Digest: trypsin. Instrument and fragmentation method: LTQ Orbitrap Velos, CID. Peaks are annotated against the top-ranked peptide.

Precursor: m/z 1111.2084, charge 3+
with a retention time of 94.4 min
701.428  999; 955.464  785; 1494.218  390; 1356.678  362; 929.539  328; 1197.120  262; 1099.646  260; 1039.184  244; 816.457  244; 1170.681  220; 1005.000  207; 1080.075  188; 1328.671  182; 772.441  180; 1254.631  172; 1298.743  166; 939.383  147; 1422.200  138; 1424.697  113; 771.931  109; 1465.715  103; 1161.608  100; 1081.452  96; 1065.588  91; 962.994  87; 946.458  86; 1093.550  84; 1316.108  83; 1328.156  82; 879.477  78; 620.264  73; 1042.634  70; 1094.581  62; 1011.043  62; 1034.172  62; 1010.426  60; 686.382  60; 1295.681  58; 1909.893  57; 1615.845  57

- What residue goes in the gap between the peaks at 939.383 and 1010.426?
  They sit 71.043 apart, and that matches alanine (A) (residue mass 71.037).

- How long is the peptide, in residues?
  31 residues.

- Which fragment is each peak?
  620.264 is b6; 701.428 is y6; 771.931 is y14^2; 816.457 is y7; 929.539 is y8; 939.383 is b9; 1010.426 is b10; 1011.043 is y18^2; 1039.184 is y29^3; 1042.634 is y9; 1081.452 is b11; 1099.646 is y10; 1161.608 is y21^2; 1170.681 is y11; 1197.120 is y22^2; 1254.631 is y23^2; 1298.743 is y12; 1316.108 is b25^2; 1328.156 is y24^2; 1356.678 is y25^2; 1422.200 is y26^2; 1465.715 is y27^2; 1494.218 is y28^2

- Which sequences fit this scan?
  SEKGSMGFDAATETYVDMIQAGIIDPTKVTR
Certainty: 99%